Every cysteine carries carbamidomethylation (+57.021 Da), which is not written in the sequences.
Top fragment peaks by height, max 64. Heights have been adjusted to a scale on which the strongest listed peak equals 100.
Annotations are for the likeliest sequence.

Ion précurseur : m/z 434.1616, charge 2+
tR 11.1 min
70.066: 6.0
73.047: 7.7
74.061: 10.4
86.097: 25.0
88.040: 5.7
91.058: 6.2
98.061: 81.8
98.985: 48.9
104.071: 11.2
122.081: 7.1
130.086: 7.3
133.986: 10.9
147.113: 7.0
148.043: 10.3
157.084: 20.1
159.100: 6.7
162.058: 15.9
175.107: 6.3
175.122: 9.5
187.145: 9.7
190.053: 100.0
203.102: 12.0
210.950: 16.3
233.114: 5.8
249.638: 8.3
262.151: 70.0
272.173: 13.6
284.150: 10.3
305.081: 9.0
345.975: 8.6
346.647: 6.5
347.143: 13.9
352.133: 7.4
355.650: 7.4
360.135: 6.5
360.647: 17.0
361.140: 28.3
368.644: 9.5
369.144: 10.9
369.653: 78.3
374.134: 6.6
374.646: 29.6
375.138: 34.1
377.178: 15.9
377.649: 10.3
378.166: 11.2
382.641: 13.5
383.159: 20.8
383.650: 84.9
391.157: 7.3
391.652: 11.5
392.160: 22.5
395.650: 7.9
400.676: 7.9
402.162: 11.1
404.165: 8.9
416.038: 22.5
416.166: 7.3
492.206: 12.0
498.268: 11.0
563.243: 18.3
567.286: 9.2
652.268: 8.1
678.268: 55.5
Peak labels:
190.053	b1
262.151	y2
678.268	y6
563.243	y5
162.058	a1
377.178	y3
492.206	y4
402.162	precursor-CH4SO++
305.081	b2
88.040	immonium D
Potential peptides:
1) [Acetyl]-M[Oxidation]DADDSR, probability 0.99
Modifications: acetylation on the N-terminus and oxidation on M1
Formula: C31H50N10O17S
Calculated mass: 866.3076 Da
Precursor mass error: +1.2 ppm
Explained intensity: 26%
Bond coverage: 5 of 6
Measured neutral mass: 866.309 Da
Stretches of unproven order: S6-R7

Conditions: Source species: Homo sapiens. The study asks how the long non-coding RNA LINC00955 suppresses colorectal cancer growth. Biotinylated LINC00955 RNA was used as a bait in an RNA pull-down from colorectal cancer cell lysate, and the bound proteins were identified by mass spectrometry. A negative control probe (antisense LINC00955) was run alongside. The proteins were cleaved with trypsin. Which instrument and fragmentation? Q Exactive HF and HCD.